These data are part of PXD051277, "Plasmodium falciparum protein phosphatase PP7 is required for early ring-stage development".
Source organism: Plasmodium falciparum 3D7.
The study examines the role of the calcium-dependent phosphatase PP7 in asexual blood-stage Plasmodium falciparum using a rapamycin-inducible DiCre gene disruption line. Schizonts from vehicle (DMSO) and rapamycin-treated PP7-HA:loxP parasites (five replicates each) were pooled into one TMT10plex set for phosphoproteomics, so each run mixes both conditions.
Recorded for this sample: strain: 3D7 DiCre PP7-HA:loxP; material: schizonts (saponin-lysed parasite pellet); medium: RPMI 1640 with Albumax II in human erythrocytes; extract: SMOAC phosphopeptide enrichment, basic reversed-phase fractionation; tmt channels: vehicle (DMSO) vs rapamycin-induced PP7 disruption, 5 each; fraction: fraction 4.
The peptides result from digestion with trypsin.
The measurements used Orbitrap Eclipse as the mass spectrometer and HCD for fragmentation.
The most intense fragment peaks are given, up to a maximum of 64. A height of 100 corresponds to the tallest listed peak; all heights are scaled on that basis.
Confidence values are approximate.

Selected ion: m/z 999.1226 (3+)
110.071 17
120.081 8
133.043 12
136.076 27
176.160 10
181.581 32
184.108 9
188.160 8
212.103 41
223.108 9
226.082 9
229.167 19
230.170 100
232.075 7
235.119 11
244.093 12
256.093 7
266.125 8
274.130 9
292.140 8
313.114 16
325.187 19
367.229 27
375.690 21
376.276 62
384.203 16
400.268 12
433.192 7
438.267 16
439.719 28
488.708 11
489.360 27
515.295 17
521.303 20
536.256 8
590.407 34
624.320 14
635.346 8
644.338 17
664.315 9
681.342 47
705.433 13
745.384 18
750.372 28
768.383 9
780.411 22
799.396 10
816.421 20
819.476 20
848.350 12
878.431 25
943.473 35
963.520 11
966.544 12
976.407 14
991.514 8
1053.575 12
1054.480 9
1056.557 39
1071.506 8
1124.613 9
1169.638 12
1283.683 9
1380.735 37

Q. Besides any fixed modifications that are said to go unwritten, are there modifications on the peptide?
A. Yes. Mods: a TMT 6/10/11-plex tag on the N-terminus, phosphorylation on T3, carbamidomethylation on C13 and a TMT 6/10/11-plex tag on K21.

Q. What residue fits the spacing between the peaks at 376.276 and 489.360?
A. They sit 113.084 apart, and that matches leucine or isoleucine (L/I) (residue mass 113.084).

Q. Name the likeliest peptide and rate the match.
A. [+229.1629]-HAT[+79.9663]NDQINESYEC[+57.0215]ASFNDTLK[+229.1629]
Certainty: firm, 99%
Also possible: none close

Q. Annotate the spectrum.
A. 230.170 -> cleaved tag, 376.276 -> y1, 590.407 -> y3, 439.719 -> b6-H3PO4²⁺, 750.372 -> b5-H3PO4, 367.229 -> b1, 136.076 -> imm(Y), 489.360 -> y2, 878.431 -> b6-H3PO4, 375.690 -> b5-H3PO4²⁺, 521.303 -> b3-H3PO4, 819.476 -> y5, 110.071 -> imm(H), 438.267 -> b2, 976.407 -> b6, 705.433 -> y4, 848.350 -> b5, 966.544 -> y6, 133.043 -> imm(C(cam)), 1053.575 -> y7, 488.708 -> b6²⁺, 1124.613 -> y8, 991.514 -> b7-H3PO4, 635.346 -> b4-H3PO4, 120.081 -> imm(F)

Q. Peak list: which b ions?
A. b1, b2, b5 and b6.

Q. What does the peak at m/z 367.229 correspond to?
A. At m/z 367.229 the ion is b1, which denotes the first residue (H), charge 1+.

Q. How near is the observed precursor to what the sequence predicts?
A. From the calculated m/z, 999.1230, an error of -0.4 ppm follows.